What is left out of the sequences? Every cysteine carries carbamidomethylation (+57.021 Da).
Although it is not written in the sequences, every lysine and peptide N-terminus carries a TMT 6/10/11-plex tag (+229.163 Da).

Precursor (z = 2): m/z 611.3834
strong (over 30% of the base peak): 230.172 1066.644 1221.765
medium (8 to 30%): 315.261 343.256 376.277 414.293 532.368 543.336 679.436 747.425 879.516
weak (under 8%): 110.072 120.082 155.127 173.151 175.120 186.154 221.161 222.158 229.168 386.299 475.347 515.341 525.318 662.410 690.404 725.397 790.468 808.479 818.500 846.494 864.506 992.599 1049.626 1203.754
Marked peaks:
376.277 → y1
475.347 → y2
532.368 → y3
679.436 → y4
808.479 → y5
879.516 → y6
343.256 → b1
414.293 → b2
543.336 → b3
690.404 → b4
747.425 → b5
846.494 → b6
662.410 → y4-NH3
790.468 → y5-H2O
315.261 → a1
386.299 → a2
515.341 → a3
818.500 → a6
1221.765 → p
120.082 → Imm-F
230.172 → cleaved tag
First choice: IAEFGVK (confident)
Bonds covered: 6 of 6; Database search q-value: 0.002; Protein match: Dihydrolipoyllysine-residue succinyltransferase component of 2-oxoglutarate dehydrogenase complex (sucB, P52993); Protein positions: 310-316; Protein's organism: Cupriavidus necator; Measured neutral mass: 1220.752 Da; Residues the ladder does not order: none

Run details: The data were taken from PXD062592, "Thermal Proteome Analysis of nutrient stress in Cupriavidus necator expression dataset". The sample was sourced from Cupriavidus necator H16. Conditions of this sample: strain: H16; material: cells. For digestion, trypsin was used. MS used: Q Exactive. Processing: isotope clusters collapsed and converted to charge 1; other peaks left as measured.